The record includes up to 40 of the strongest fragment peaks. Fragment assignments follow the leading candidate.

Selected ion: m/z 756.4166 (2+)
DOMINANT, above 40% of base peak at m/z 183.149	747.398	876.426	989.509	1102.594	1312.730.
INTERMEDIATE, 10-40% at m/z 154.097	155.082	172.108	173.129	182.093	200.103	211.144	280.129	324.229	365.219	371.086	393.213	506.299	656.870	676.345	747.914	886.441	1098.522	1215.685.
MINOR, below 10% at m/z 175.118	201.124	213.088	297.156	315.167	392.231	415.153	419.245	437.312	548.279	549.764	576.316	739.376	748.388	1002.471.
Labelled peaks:
175.118  y1 +R
419.245  y3 +ML
676.345  y5 +QE
876.426  y7 +EA
989.509  y8 +L
1102.594  y9 +L
1215.685  y10 +I
1312.730  y11 +P
656.870  y11++
200.103  b2 +QA
297.156  b3 +P
182.093  b2-H2O
280.129  b3-NH3
392.231  b4-H2O
393.213  b4-NH3
506.299  b5-NH3
172.108  a2
183.149  int PI-CO
211.144  int PI
324.229  int PIL
437.312  int PILL
Call: QAPILLEAQEMLR, 99%
Matched intensity: 69%; Cleavages seen: 8 of 12; From protein: Arginine--tRNA ligase (argS, F0RF25); Residues: 223-235; Organism: Cellulophaga lytica; Precursor neutral mass: 1510.819 Da; Residues the ladder does not order: Q1-A2, E7-A8, Q9-E10, M11-L12

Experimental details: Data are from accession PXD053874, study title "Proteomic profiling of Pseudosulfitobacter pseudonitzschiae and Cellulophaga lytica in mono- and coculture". Species in the dataset: Cellulophaga lytica and Pseudosulfitobacter pseudonitzschiae. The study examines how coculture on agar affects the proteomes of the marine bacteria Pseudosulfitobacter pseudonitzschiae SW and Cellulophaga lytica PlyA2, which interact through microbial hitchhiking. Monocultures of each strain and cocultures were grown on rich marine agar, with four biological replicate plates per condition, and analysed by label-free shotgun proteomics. Experimental condition: material: cells from agar colonies; medium: RMAR agar (1.2% agar). Protease for the digest: trypsin. Peptides were fragmented with HCD and the spectra were recorded on Orbitrap Exploris 480.